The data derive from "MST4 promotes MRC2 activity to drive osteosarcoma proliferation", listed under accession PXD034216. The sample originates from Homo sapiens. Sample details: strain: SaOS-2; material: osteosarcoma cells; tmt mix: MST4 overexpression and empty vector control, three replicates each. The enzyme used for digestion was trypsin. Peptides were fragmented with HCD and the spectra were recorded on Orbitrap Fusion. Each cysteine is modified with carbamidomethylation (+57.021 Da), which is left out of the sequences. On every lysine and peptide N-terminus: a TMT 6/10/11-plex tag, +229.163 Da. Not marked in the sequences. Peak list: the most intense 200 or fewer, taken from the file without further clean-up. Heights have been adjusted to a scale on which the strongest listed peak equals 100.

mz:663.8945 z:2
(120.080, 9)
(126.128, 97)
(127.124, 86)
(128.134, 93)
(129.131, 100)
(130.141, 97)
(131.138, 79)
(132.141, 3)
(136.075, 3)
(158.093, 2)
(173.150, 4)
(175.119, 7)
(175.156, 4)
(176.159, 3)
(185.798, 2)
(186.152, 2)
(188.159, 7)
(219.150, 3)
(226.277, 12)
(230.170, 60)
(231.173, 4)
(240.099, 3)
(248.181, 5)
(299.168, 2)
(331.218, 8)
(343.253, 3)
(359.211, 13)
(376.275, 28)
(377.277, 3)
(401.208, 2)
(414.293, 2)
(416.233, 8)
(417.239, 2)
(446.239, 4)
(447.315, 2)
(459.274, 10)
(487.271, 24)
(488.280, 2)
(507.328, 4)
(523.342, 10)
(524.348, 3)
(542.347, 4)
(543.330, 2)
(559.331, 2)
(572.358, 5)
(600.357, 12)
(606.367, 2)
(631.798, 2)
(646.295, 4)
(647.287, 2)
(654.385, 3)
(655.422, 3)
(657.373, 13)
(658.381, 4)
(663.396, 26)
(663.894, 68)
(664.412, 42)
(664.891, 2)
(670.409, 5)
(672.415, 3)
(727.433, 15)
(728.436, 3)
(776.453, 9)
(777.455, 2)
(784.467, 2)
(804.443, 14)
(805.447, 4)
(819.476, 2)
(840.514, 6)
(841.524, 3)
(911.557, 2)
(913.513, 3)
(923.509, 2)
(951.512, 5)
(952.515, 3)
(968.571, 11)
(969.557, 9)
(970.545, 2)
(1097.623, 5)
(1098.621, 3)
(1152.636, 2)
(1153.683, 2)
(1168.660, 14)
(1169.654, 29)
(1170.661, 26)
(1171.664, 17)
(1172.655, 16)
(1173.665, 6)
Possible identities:
1. EGALGFFK, probability 99%
Calculated monoisotopic mass: 1325.7749 Da; Mass error: -0.4 ppm; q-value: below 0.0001; Protein: Mitochondrial thiamine pyrophosphate carrier (SLC25A19, Q9HC21); Taxon: Homo sapiens
Marked peaks: 129.131 reporter | 126.128 reporter | 130.141 reporter | 128.134 reporter | 127.124 reporter | 131.138 reporter | 663.894 prec^2 | 230.170 cleaved tag | 376.275 y1 | 487.271 b3 | 727.433 y4 | 804.443 b6 | 359.211 b1 | 657.373 b5 | 600.357 b4 | 968.571 y7 | 459.274 a3 | 523.342 y2 | 776.453 a6 | 120.080 imm. F | 416.233 b2 | 331.218 a1 | 840.514 y5 | 670.409 y3 | 951.512 b7 | 572.358 a4 | 231.173 cleaved tag 13C | 805.447 b6 13C | 658.381 b5 13C | 841.524 y5 13C | 728.436 y4 13C | 952.515 b7 13C | 524.348 y2 13C | 377.277 y1 13C | 132.141 reporter 13C | 777.455 a6 13C | 911.557 y6 | 299.168 int. GALG | 417.239 b2 13C